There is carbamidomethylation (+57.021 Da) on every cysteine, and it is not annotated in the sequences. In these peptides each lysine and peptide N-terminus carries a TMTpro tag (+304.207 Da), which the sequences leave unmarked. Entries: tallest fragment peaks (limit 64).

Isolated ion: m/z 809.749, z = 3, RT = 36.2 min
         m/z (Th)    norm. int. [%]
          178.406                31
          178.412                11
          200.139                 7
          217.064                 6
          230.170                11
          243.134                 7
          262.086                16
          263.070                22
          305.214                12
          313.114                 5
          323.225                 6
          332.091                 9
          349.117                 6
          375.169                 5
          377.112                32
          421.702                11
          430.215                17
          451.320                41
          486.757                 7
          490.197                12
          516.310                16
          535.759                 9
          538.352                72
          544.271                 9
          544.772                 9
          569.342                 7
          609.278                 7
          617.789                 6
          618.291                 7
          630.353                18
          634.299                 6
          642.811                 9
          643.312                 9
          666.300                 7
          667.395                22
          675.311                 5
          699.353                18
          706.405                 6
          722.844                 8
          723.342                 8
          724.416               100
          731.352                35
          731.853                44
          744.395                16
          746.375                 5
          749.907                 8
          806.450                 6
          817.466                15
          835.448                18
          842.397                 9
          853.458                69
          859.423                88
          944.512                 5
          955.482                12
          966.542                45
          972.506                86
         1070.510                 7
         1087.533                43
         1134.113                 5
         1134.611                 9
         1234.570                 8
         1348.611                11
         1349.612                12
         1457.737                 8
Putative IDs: {"PNNNDIDM[Oxidation]NLLEGESK": "firm"}
Modifications: oxidation on M8
Molecular formula: C89[13C]14H169N23[15N]4O37S
Calculated mass: 2426.2244 Da
Explained intensity: 68%
Bond coverage: 14 of 15
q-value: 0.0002
Source protein: Plastin-1 (PLS1, Q14651)
Protein positions: 381-396
Residues whose order the peaks leave open: P1-N2
Ion assignments: 451.32: y1 | 538.35: y2 | 667.40: y3 | 724.42: y4 | 853.46: y5 | 966.54: y6 | 516.31: b2 | 630.35: b3 | 744.40: b4 | 859.42: b5 | 972.51: b6 | 1087.53: b7 | 1234.57: b8 | 1348.61: b9 | 706.41: y4-18 | 835.45: y5-18 | 842.40: b5-17 | 955.48: b6-17 | 1070.51: b7-17 | 944.51: a6 | 243.13: internal LE | 262.09: internal M[Oxidation]N | 263.07: internal DM[Oxidation] | 375.17: internal M[Oxidation]NL | 377.11: internal DM[Oxidation]N | 490.20: internal IDM[Oxidation]N | 305.21: whole tag | 1349.61: b9 13C

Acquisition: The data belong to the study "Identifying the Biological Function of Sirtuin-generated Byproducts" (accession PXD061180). Taxon: Homo sapiens. Experimental condition: strain: HCT116; material: cell lysate; extract: soluble fraction after 48-58 °C heat gradient; multiplexed treatments: water control, O-acetyl-ADP-ribose, ADP-ribose, nicotinamide, NAD, AMP (1 mM each). Cleaved with trypsin. MS instrument: Orbitrap Fusion Lumos | fragmentation: HCD.